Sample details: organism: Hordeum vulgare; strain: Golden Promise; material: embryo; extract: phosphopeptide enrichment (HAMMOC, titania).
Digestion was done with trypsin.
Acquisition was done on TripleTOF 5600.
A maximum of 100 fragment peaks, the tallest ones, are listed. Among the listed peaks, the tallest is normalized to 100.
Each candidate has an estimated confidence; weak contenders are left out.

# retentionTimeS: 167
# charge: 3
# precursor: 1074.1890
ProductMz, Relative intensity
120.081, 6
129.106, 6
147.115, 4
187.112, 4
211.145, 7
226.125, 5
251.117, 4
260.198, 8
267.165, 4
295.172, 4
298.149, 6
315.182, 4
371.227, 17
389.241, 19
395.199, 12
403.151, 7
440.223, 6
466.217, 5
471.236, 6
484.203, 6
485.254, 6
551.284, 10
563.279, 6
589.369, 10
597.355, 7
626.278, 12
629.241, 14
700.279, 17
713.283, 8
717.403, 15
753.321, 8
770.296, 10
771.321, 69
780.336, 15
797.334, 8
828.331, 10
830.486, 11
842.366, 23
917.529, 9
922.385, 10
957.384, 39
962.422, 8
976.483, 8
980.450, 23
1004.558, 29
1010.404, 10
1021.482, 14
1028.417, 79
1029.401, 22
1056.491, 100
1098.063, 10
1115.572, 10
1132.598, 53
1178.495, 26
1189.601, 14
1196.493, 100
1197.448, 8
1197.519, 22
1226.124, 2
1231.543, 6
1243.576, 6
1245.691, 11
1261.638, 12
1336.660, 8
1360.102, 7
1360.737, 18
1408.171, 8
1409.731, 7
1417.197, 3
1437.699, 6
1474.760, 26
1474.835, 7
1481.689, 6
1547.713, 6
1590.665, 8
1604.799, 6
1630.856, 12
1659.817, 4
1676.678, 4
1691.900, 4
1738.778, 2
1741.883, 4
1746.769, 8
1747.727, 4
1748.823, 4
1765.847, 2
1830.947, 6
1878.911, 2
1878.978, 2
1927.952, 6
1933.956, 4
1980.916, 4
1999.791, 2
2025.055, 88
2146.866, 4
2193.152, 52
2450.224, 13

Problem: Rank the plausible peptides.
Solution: ADESPEAAADAPAPPAEGVNDIQSSLQSLELK
Reliability: 99%

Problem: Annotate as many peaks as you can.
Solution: 147.115 [y1]; 260.198 [y2]; 371.227 [y3-H2O]; 389.241 [y3]; 403.151 [b4]; 551.284 [PPAEGV internal]; 563.279 [PAPPAE internal]; 629.241 [b6]; 700.279 [b7]; 717.403 [y6]; 771.321 [b8]; 830.486 [y7]; 842.366 [b9]; 917.529 [y8]; 957.384 [b10]; 1004.558 [y9]; 1010.404 [b11-H2O]; 1028.417 [b11]; 1115.572 [y10-NH3]; 1132.598 [y10]; 1178.495 [b13-H2O]; 1196.493 [b13]; 1245.691 [y11]; 1360.737 [y12]; 1409.731 [y28²⁺]; 1474.760 [y13]; 1590.665 [b17]; 1630.856 [y15]; 1741.883 [y16-H2O]; 1746.769 [b19]; 1830.947 [y17]; 2025.055 [y19]; 2193.152 [y21]; 2450.224 [y24]

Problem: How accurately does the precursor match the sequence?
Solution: The calculated m/z is 1074.1879, so the error is +1.0 ppm.

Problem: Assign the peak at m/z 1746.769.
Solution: m/z 1746.769, ion b19, the first 19 residues (ADESPEAAADAPAPPAEGV), charge 1+.